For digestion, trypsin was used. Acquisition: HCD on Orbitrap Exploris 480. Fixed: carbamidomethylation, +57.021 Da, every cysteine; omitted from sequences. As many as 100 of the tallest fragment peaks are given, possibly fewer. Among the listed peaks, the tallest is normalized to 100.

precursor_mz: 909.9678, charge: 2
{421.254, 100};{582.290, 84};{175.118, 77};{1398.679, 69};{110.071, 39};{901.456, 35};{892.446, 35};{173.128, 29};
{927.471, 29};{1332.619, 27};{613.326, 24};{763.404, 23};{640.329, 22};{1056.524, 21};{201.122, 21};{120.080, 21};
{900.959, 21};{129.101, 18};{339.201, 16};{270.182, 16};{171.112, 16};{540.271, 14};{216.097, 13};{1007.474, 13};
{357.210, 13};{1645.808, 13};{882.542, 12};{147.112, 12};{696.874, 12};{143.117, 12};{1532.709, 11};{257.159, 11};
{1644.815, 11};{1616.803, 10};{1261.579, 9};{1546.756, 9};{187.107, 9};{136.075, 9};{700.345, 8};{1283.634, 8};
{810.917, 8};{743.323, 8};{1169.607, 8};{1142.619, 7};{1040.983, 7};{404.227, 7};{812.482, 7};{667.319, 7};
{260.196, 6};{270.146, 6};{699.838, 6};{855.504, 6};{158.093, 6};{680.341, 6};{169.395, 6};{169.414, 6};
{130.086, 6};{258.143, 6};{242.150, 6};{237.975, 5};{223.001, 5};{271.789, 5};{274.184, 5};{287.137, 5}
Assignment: GLVSIADRDEINDFVR
Chance of being right: 99%
Error: -3.4 ppm; Intensity explained: 72%; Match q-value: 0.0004; Peptide ends: one end was not made by the enzyme; Residues the ladder does not order: G1-L2, I5-D7
Annotation: y3+ 421.254, y9++ 582.290, y1+ 175.118, b13+ 1398.679, precursor-NH3++ 901.456, y7+ 892.446, int. SI-CO 173.128, b9+ 927.471, y11-NH3+ 1332.619, y6+ 763.404, b10+ 1056.524, int. SI 201.122, immonium F 120.080, precursor-H2O++ 900.959, b4-H2O+ 339.201, b3+ 270.182, b2+ 171.112, y8+ 1007.474, b4+ 357.210, b15+ iso1 1645.808, a2+ 143.117, y13-NH3+ 1532.709, y2-NH3+ 257.159, b15+ 1644.815, y10-NH3+ 1261.579, int. VS 187.107, b13++ iso1 700.345, b12+ 1283.634, b11+ 1169.607, y3-NH3+ 404.227, b13++ 699.838, y1-NH3+ 158.093, y2+ 274.184